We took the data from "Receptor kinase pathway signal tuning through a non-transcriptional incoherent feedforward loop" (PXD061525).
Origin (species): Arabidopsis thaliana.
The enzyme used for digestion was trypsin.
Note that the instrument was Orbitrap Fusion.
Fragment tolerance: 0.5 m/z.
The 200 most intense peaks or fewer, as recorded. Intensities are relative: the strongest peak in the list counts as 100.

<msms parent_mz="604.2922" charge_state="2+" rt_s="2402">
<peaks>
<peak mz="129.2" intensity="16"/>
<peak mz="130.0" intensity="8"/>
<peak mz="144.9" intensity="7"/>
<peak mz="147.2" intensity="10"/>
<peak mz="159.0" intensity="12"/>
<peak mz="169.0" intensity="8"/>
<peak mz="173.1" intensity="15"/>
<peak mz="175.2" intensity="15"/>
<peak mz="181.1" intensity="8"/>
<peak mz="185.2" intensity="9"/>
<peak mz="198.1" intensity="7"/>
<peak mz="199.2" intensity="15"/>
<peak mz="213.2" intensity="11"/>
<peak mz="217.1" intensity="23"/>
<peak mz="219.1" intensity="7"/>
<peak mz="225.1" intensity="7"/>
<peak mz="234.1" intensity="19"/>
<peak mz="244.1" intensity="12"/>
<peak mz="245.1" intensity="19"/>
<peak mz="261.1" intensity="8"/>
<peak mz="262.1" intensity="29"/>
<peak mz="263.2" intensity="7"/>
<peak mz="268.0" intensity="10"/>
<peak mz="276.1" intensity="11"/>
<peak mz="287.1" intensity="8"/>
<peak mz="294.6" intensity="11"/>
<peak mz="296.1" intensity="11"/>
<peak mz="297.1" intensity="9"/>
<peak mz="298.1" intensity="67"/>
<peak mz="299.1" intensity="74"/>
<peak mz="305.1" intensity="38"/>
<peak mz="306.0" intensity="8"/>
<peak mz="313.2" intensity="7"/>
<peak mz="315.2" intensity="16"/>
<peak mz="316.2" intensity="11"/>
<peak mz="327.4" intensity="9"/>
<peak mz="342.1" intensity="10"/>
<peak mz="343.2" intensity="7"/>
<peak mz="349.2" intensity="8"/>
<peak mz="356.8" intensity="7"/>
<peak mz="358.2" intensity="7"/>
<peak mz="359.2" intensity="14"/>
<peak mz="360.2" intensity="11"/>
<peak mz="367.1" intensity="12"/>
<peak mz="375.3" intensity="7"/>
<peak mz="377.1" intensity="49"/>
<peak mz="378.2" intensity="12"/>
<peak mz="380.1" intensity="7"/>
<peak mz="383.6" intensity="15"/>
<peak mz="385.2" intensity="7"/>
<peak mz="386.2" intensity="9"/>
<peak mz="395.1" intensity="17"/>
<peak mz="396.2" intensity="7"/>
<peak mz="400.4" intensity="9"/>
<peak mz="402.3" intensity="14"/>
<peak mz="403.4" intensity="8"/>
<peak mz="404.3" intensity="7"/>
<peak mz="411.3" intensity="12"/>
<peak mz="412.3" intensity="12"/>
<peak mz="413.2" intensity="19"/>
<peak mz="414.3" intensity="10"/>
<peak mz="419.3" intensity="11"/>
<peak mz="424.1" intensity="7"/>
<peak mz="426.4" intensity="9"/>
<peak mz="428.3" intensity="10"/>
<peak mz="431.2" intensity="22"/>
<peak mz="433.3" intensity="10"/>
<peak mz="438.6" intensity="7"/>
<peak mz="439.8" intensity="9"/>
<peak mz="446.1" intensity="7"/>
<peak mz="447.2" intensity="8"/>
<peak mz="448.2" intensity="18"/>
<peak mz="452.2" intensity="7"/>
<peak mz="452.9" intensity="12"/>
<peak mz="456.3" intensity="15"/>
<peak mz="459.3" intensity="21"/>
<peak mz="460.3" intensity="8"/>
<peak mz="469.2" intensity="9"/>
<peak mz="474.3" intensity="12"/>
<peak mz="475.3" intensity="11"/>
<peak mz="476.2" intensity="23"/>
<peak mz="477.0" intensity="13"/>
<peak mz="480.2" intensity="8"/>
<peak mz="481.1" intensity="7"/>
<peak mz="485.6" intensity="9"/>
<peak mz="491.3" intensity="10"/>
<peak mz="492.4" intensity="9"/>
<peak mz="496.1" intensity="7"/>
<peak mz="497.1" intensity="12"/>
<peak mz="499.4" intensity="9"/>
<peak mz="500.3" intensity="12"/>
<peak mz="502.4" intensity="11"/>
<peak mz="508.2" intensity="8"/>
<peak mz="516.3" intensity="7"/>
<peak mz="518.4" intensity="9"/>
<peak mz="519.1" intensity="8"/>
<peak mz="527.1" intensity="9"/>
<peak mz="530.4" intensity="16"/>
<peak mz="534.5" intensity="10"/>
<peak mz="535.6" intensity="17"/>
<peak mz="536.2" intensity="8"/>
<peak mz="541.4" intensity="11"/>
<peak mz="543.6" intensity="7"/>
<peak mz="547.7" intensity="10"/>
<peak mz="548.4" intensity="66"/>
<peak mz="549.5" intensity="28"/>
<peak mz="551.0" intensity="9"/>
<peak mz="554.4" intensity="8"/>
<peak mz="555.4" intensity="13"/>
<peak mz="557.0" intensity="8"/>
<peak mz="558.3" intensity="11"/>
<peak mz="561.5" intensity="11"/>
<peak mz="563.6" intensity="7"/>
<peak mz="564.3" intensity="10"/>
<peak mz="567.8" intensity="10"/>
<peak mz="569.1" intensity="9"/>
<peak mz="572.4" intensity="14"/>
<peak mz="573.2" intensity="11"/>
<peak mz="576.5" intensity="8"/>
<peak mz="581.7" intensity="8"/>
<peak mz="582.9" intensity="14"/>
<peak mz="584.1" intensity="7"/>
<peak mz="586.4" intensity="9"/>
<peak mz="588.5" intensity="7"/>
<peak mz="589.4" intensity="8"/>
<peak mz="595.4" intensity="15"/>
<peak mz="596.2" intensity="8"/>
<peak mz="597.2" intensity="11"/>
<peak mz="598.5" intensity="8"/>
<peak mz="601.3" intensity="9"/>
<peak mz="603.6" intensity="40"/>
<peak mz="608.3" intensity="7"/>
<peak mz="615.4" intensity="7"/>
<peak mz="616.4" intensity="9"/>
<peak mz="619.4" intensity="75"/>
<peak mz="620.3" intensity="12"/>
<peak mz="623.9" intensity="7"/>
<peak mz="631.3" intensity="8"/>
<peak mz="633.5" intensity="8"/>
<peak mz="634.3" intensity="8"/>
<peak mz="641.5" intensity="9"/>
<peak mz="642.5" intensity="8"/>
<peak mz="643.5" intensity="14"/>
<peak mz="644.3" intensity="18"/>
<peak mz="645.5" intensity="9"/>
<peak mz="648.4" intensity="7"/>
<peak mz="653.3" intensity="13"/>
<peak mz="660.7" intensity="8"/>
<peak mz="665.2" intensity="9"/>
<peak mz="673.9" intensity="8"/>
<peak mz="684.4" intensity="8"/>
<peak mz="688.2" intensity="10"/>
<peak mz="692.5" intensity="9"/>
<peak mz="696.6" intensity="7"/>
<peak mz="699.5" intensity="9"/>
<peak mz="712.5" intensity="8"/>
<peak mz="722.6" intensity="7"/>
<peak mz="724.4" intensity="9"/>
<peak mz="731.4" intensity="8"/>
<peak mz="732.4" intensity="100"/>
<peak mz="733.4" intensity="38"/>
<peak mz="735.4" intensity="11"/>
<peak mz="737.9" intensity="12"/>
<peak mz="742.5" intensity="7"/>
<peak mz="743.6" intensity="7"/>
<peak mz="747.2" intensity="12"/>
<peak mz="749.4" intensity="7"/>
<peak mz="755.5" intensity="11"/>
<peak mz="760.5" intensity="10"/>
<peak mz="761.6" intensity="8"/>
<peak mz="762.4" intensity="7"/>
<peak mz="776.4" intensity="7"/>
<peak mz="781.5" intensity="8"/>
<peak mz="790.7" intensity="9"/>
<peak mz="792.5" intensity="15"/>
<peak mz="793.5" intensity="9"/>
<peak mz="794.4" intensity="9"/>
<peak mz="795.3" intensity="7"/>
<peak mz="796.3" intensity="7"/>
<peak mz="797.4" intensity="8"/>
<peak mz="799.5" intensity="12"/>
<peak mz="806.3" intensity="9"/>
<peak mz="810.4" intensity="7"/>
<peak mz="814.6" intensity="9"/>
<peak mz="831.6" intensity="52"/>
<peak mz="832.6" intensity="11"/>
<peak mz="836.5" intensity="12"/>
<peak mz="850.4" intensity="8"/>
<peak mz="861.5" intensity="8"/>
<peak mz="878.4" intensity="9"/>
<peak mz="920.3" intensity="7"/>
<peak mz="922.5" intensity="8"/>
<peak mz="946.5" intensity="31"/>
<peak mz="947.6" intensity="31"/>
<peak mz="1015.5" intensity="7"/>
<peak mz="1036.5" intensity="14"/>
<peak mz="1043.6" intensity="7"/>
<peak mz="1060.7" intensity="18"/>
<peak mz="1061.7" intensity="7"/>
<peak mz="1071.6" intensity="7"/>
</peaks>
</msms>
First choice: M(ox)NDVIAGWASK, 99%
Modifications: oxidation on M1
Chemical formula: C52H82N14O17S
Calculated monoisotopic mass: 1206.5703 Da
Order not fixed by the main ion series: A9-S10
Ion assignments: y1+ at 147.2 | immonium W at 159.0 | y2+ or a2+ at 234.1 | b2-H2O+ at 244.1 | b2-NH3+ at 245.1 | b2+ at 262.1 | y3+ at 305.1 | a3+ at 349.2 | b3-H2O+ at 359.2 | b3+ at 377.1 | b3+ isotope at 378.2 | a4+ at 448.2 | b4+ at 476.2 | y4+ at 491.3 | y5+ at 548.4 | y5+ isotope at 549.5 | b5+ at 589.4 | p-H2O++ at 595.4 | y6+ at 619.4 | y6+ isotope at 620.3 | y7+ at 732.4 | y7+ isotope at 733.4 | y8+ at 831.6 | y8+ isotope at 832.6 | y9+ at 946.5 | y10+ at 1060.7